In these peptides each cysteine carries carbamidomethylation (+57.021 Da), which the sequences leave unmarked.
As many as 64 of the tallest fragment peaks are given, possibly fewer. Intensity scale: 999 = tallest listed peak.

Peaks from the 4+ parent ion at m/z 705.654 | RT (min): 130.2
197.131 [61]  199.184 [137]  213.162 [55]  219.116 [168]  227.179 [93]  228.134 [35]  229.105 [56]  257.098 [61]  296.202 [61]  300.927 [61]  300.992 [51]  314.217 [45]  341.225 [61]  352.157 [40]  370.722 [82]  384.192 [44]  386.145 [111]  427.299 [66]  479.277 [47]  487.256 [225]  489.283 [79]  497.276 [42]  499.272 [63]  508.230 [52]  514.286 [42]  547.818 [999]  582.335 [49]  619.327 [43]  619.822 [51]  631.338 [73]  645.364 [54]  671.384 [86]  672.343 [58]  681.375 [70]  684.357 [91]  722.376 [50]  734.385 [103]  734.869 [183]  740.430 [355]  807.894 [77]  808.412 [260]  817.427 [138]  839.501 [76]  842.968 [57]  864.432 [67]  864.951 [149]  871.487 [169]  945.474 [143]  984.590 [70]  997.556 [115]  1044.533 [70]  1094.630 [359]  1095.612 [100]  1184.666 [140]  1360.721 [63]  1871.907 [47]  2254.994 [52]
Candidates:
1) VLQAIDSIHQVGVYCLALVPANTLPK: good, 90%
Formula: C128H211N33O36S; Calculated monoisotopic mass: 2818.5415 Da; Share of listed intensity explained: 13%; Residues the ladder does not order: A4-H9, Q10-G12, V13-L18, P20-K26
Peak labels:
740.430	y7
370.722	y7++
489.283	b9++
839.501	y8
631.338	b12++
1360.721	y25++
341.225	b3
213.162	b2

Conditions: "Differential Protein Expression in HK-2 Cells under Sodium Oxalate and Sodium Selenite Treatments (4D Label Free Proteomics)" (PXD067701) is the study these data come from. Source organism: Homo sapiens. Conditions of this sample: strain: HK-2; material: cells. Proteolysis was carried out with trypsin. Spectra from Q Exactive, fragmentation method HCD.